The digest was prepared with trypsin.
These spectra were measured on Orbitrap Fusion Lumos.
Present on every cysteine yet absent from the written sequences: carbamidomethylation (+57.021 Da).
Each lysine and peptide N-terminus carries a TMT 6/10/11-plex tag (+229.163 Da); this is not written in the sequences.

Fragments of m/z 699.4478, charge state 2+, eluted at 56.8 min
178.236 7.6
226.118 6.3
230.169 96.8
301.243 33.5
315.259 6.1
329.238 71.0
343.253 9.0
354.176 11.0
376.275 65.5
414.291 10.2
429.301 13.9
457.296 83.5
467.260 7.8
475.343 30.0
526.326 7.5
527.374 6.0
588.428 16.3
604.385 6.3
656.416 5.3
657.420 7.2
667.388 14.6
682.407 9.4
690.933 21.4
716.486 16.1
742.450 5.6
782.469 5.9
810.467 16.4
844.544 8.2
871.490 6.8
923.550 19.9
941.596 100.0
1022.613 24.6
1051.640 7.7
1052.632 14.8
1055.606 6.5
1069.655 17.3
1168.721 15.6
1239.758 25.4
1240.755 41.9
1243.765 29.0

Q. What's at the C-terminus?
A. Lysine, K.

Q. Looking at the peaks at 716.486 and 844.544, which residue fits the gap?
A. The two peaks differ by 128.058; this matches glutamine (Q), residue mass 128.059.

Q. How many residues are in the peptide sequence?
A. Residue count: 8.

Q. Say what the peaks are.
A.
  376.275 y1 +K
  475.343 y2 +V
  588.428 y3 +L
  716.486 y4 +Q
  844.544 y5 +Q
  941.596 y6 +P
  1069.655 y7 +Q
  329.238 b1 +V
  457.296 b2 +Q
  682.407 b4 +PQ
  810.467 b5 +Q
  923.550 b6 +L
  1022.613 b7 +V
  1052.632 y7-NH3
  301.243 a1
  429.301 a2
  782.469 a5
  690.933 precursor-NH3 2+
  226.118 int. QP
  354.176 int. QPQ
  467.260 int. PQQL
  230.169 intact tag

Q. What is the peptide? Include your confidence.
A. VQPQQLVK, 0.99